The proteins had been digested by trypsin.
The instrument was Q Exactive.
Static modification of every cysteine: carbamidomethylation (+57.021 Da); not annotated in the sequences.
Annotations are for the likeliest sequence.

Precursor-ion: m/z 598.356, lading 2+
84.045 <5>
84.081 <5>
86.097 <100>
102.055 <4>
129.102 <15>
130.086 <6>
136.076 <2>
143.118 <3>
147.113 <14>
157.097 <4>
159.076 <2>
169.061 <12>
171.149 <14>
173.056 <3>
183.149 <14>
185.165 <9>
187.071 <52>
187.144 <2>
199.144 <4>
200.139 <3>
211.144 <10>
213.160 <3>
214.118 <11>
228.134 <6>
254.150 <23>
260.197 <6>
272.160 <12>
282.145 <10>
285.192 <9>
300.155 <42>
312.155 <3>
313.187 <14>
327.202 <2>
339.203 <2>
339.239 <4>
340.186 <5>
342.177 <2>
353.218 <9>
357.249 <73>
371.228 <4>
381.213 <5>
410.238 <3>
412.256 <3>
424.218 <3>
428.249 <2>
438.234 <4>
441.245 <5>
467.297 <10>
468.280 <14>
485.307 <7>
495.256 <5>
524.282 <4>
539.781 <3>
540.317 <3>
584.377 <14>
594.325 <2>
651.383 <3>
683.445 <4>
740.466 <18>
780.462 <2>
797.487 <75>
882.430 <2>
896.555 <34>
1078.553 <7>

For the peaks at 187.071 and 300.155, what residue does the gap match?
The gap amounts to 113.084; the matching residue is leucine or isoleucine (L/I) at residue mass 113.084.

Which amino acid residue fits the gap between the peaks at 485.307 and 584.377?
It works out to 99.070, which fits valine (V) (residue mass 99.068).

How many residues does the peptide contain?
12 amino acid residues.

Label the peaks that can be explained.
147.113 [y1] | 260.197 [y2] | 357.249 [y3] | 485.307 [y4] | 584.377 [y5] | 683.445 [y6] | 740.466 [y7] | 797.487 [y8] | 896.555 [y9] | 187.071 [b2] | 300.155 [b3] | 129.102 [y1-H2O] | 130.086 [y1-NH3] | 339.239 [y3-H2O] | 467.297 [y4-H2O] | 468.280 [y4-NH3] | 780.462 [y8-NH3] | 169.061 [b2-H2O] | 282.145 [b3-H2O] | 381.213 [b4-H2O] | 438.234 [b5-H2O] | 495.256 [b6-H2O] | 594.325 [b7-H2O] | 102.055 [a1] | 159.076 [a2] | 272.160 [a3] | 157.097 [internal-VG] | 171.149 [internal-VV-CO] | 183.149 [internal-PL-CO] | 185.165 [internal-IV-CO] | 199.144 [internal-VV] | 200.139 [internal-VQ-CO] | 211.144 [internal-PL] | 213.160 [internal-IV] | 214.118 [internal-VGG] | 228.134 [internal-VQ] | 313.187 [internal-VGGV] | 327.202 [internal-VVQ] | 339.203 [internal-QPL] | 84.045 [immonium E-H2O] | 84.081 [immonium K-NH3] | 86.097 [immonium L/I]

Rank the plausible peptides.
EGIVGGVVQPLK
Probability correct: 99%

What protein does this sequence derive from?
Fatty acid synthase (A0A8C4H7B7), residues 1847 to 1858 (shared; other genes: 5).